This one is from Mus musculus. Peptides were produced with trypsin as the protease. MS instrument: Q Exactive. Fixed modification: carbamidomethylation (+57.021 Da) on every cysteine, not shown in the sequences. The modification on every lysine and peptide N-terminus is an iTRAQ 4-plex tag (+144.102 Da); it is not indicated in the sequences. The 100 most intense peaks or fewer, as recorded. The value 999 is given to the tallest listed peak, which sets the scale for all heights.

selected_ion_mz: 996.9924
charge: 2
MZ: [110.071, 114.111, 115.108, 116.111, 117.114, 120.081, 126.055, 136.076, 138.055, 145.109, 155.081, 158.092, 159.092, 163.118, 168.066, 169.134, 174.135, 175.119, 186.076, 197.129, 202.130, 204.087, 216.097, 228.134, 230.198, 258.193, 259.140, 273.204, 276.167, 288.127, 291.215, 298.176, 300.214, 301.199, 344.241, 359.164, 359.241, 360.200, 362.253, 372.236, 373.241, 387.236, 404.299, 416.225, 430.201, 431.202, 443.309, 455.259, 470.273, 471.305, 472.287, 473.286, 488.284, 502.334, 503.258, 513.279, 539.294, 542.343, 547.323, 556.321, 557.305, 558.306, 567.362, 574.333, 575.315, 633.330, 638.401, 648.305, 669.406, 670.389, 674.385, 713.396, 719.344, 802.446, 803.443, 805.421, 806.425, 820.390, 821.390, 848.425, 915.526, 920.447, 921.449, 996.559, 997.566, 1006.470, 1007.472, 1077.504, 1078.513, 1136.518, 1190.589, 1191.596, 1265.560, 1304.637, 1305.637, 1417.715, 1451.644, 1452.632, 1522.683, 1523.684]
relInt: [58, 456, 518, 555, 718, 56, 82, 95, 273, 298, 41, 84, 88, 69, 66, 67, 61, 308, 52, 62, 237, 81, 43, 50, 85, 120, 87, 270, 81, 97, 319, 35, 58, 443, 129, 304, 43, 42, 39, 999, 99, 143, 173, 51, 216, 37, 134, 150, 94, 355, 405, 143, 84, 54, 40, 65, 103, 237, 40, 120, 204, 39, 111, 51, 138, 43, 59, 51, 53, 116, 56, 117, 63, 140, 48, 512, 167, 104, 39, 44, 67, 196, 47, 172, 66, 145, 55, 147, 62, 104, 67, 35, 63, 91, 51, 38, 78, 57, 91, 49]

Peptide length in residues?
Its length is 17 residues.

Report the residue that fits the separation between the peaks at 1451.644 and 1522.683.
The spacing of 71.039 matches alanine (A), whose residue mass is 71.037.

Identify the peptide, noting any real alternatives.
- GVAVAWETDDGFEPVTR 0.99

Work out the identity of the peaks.
175.12,y1
276.17,y2
472.29,y4
805.42,y7
920.45,y8
1136.52,y10
1265.56,y11
1451.64,y12
1522.68,y13
202.13,b1
301.20,b2
372.24,b3
471.31,b4
542.34,b5
158.09,y1-NH3
259.14,y2-NH3
455.26,y4-NH3
174.14,a1
273.20,a2
344.24,a3
443.31,a4
169.13,PV-CO internal
197.13,PV internal
298.18,PVT internal
120.08,imm F
159.09,imm W
145.11,whole tag
114.11,tag reporter
115.11,tag reporter
116.11,tag reporter
117.11,tag reporter
373.24,b3 iso1
473.29,y4 iso1
806.43,y7 iso1
921.45,y8 iso1
1523.68,y13 iso1

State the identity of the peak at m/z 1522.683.
The ion y13 gives the peak at m/z 1522.683; it corresponds to the last 13 residues (AWETDDGFEPVTR), charge 1+.

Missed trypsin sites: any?
Missed cleavages: none.